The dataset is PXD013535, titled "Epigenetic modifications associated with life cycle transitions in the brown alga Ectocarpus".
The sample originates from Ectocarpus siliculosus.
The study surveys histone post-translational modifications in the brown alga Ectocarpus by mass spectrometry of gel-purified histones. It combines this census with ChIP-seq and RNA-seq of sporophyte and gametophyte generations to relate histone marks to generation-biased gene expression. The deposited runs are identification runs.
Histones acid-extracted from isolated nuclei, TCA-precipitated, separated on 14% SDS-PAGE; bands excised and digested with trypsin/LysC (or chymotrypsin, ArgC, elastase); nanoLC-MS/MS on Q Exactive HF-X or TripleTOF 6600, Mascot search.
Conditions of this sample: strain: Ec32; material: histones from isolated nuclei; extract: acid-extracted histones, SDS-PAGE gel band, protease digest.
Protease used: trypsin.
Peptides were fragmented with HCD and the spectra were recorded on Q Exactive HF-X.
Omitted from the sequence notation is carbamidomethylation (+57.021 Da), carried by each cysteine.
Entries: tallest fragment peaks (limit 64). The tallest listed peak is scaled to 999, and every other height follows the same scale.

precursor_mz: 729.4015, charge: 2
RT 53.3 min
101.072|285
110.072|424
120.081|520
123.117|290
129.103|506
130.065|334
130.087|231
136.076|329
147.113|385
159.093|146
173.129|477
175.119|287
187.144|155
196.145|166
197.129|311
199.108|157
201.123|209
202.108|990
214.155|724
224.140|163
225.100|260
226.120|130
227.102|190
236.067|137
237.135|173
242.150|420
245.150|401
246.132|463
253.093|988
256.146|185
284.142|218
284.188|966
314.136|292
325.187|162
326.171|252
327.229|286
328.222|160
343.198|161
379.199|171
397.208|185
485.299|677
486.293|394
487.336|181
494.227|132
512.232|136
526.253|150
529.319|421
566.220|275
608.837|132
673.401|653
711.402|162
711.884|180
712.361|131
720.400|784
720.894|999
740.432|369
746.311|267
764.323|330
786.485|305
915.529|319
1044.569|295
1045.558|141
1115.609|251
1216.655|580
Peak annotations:
- 147.113: y1
- 487.336: y4
- 673.401: y6
- 786.485: y7
- 915.529: y8
- 1044.569: y9
- 1115.609: y10
- 1216.655: y11
- 608.837: y11++
- 242.150: b2
- 343.198: b3
- 129.103: y1-H2O
- 130.087: y1-NH3
- 224.140: b2-H2O
- 325.187: b3-H2O
- 326.171: b3-NH3
- 397.208: b4-NH3
- 526.253: b5-NH3
- 101.072: a1
- 214.155: a2
- 720.400: prec-H2O++
- 720.894: prec-NH3++
Peptide candidates: {"QLTAEEIGEALRK": "almost certain"}
Chemical formula: C62H108N18O22
Theoretical neutral mass: 1456.7886 Da
Explained intensity: 38%
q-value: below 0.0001
Protein: Peroxisomal membrane protein PEX14 (Esi_0023_0117, D8LIY3)